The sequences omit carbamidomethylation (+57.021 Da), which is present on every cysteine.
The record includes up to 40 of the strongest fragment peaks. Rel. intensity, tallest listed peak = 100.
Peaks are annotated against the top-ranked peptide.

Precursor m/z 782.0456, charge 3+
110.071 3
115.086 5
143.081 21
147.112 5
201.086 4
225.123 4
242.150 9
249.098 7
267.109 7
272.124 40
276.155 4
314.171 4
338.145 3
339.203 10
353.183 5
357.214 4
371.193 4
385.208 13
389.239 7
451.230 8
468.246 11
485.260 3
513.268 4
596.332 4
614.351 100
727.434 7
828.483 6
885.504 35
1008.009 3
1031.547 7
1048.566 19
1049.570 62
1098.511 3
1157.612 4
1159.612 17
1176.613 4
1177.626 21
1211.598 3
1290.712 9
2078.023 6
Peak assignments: y1 147.112 | y10 1098.511 | y11 1211.598 | y20 2078.023 | b2 267.109 | b3 338.145 | b2-H2O 249.098 | imm. H 110.071
Top candidate: EHASNVGISTHLETAAGFLM[Oxidation]DK
Confidence: possible

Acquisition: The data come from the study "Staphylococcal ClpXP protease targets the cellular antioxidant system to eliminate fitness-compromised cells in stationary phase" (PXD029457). Source species: Staphylococcus aureus. Cleavage enzyme: trypsin. Analysis was carried out on Orbitrap Fusion Lumos.